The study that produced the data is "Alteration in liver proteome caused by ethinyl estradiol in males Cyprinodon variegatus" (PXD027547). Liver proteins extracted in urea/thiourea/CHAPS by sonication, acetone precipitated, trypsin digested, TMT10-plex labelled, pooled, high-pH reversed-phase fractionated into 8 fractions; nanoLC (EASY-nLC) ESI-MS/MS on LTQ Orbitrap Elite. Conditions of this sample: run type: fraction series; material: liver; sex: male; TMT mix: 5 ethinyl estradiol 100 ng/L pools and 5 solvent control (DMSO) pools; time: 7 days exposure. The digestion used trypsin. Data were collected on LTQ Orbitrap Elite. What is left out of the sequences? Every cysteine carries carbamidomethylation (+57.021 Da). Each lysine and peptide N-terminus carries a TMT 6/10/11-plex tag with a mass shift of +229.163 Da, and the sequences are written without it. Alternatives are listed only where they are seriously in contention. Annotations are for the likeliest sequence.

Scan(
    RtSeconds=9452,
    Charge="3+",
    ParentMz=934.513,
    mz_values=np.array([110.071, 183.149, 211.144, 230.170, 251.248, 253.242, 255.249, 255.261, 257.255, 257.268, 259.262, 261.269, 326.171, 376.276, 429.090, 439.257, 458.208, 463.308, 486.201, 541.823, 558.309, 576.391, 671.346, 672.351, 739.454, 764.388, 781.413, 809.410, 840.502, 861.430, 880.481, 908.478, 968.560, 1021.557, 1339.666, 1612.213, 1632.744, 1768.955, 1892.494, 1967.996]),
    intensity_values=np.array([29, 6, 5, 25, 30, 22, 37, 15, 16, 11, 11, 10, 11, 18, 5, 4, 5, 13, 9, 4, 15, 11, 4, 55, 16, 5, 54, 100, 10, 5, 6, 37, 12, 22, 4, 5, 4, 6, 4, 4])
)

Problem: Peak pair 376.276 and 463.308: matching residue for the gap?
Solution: For a gap of 87.032, the match is serine (S), with residue mass 87.032.

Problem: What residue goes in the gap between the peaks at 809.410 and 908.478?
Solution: They sit 99.068 apart, and that matches valine (V) (residue mass 99.068).

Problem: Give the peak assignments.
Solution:
809.410: b6
672.351: b5
781.413: a6
908.478: b7
110.071: imm(H)
230.170: tag ion
1021.557: b8
376.276: y1
739.454: y4
558.309: b4
463.308: y2
968.560: y6
576.391: y3
326.171: int(PLD)
840.502: y5
486.201: int(PLDC)
183.149: int(LP-CO)
880.481: a7
211.144: int(LP)
439.257: int(LPLD)

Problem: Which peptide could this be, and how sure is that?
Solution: VGGDNHVLPLDCITIQTYLSK [99%]

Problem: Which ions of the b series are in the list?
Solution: b4, b5, b6, b7 and b8.

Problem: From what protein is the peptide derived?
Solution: Amylo-alpha-1, 6-glucosidase, 4-alpha-glucanotransferase a (A0A3Q2DR60), residues 117 to 137.

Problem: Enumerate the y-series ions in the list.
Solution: y1, y2, y3, y4, y5 and y6.